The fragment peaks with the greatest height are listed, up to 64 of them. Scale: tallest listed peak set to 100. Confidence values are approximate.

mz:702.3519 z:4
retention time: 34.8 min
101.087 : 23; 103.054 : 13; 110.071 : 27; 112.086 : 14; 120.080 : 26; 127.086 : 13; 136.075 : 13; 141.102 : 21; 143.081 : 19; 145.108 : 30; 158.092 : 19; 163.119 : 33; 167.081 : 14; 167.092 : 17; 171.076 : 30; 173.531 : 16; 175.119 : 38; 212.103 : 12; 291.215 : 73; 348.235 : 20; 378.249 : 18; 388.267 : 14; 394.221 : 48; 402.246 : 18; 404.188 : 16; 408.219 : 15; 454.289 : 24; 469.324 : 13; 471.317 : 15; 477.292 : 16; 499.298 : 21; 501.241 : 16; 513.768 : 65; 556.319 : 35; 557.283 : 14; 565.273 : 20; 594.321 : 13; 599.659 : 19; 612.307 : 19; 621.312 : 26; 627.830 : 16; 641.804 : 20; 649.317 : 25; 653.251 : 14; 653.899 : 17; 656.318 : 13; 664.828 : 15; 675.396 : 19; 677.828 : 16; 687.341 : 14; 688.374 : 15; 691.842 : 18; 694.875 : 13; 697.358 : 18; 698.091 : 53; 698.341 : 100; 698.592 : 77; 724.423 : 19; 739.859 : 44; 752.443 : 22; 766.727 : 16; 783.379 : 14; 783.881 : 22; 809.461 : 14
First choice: [+144.1021]-GLRPSC[+57.0215]PNSQSPVK[+144.1021]VEETC[+57.0215]GC[+57.0215]R
Probability: 0.90
Alternative assignments: none
Chemical formula: C108[13C]6H192N36[15N]2O38S3
Calculated monoisotopic mass: 2805.3564 Da
Intensity explained: 46%
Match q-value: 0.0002
Protein's organism: Homo sapiens
Neutral mass: 2805.378 Da
Order not shown by the fragments: G1-R3, P4-C6, P7-N8, P12-V13, V15-E17, T18-C21
Interpreted peaks: 698.34 is precursor-17^4+ 13C, 698.59 is precursor-17^4+ 13C2, 513.77 is b8^2+, 698.09 is precursor-17^4+, 739.86 is y11^2+, 175.12 is y1, 145.11 is tag ion, 621.31 is b10^2+, 454.29 is b3-17, 783.88 is y12^2+ 13C, 641.80 is y9^2+, 565.27 is y13^3+, 599.66 is b14^3+, 612.31 is b10-18^2+, 158.09 is y1-17, 664.83 is b11^2+, 408.22 is b6^2+, 471.32 is b3, 653.25 is y5, 783.38 is y12^2+, 557.28 is b9^2+, 112.09 is immonium R-17, 656.32 is b11-17^2+, 469.32 is int PVK[+144.1021]

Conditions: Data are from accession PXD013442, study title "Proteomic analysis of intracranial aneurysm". The sample analysed here came from Homo sapiens. Peptides were produced with trypsin as the protease. Note that the data were acquired on LTQ Orbitrap with HCD fragmentation.